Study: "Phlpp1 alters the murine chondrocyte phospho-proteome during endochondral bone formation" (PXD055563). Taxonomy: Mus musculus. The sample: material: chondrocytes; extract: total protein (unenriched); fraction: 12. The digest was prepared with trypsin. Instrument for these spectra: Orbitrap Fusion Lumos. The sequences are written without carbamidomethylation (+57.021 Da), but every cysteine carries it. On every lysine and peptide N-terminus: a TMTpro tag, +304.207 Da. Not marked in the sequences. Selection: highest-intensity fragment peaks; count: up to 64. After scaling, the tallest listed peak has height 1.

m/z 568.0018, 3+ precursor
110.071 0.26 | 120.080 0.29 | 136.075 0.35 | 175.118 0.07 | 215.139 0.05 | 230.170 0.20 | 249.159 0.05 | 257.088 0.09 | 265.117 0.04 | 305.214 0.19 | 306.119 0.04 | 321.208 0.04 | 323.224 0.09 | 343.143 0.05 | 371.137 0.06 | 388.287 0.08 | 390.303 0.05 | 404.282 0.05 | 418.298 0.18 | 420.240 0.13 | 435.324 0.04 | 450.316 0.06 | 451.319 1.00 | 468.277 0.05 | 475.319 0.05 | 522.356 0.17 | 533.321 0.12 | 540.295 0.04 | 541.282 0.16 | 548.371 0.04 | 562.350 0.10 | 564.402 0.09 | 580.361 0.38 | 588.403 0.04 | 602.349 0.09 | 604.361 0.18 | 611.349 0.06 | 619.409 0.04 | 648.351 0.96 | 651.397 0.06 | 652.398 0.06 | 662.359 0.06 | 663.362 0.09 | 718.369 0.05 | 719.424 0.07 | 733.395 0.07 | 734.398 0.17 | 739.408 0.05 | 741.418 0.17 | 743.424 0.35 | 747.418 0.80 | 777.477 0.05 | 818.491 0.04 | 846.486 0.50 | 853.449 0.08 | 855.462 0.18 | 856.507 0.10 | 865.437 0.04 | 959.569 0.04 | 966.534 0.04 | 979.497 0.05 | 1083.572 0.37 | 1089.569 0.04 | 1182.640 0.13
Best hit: DIDVVIYEK
How sure: 99%
Formula: C66[13C]14H130N12[15N]4O23
Monoisotopic mass: 1700.9846 Da
Precursor error: -0.6 ppm
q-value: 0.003
Source protein: DNA helicase B (Helb, Q6NVF4)
Species: Mus musculus
Measured neutral mass: 1700.984 Da
Peaks accounted for: immonium Y = 136.075, whole tag = 305.214, b1 = 420.240, y1 = 451.319, b2 = 533.321, y2-H2O = 562.350, y2 = 580.361, b3 = 648.351, a4 = 719.424, y3 = 743.424, b4 = 747.418, a5 = 818.491, b5 = 846.486, y4 = 856.507, b6 = 959.569